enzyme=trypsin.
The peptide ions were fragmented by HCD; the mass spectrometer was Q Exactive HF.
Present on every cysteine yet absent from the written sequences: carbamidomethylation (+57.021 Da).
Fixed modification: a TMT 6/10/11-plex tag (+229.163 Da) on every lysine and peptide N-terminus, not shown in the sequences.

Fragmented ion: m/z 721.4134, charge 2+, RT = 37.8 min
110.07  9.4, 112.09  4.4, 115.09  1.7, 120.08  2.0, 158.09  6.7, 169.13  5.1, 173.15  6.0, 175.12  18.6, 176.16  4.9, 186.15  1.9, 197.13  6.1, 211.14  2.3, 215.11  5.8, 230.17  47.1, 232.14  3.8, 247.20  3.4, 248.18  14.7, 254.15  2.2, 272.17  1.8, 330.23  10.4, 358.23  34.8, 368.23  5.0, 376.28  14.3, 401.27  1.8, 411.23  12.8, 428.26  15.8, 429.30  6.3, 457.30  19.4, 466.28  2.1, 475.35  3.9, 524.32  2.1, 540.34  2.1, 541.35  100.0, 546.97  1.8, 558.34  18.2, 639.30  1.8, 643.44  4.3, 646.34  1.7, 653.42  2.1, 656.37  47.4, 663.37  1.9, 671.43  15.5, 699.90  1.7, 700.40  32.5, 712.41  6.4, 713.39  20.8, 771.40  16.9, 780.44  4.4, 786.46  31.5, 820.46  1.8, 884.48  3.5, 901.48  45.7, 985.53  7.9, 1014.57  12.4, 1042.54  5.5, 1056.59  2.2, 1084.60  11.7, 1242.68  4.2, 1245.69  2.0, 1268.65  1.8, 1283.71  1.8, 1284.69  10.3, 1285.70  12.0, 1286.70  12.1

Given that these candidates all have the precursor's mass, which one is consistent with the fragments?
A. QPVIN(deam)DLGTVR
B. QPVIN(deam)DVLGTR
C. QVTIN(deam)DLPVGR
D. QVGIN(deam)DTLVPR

Candidate C: QVTIN(deam)DLPVGR.

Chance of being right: 99%
Labelled peaks: {"112.09": "immonium R-NH3", "158.09": "y1-NH3", "169.13": "int. PV-CO", "175.12": "y1", "197.13": "int. PV", "211.14": "int. LP", "215.11": "y2-NH3", "230.17": "whole tag", "232.14": "y2", "254.15": "int. PVG", "330.23": "a1", "358.23": "b1", "411.23": "y4-NH3", "428.26": "y4", "429.30": "a2", "457.30": "b2", "524.32": "y5-NH3", "540.34": "b3-H2O", "541.35": "y5", "558.34": "b3", "643.44": "a4", "653.42": "b4-H2O", "656.37": "y6", "671.43": "b4", "712.41": "precursor-H2O^2+", "771.40": "y7", "786.46": "b5", "884.48": "y8", "901.48": "b6", "985.53": "y9", "1014.57": "b7", "1084.60": "y10"}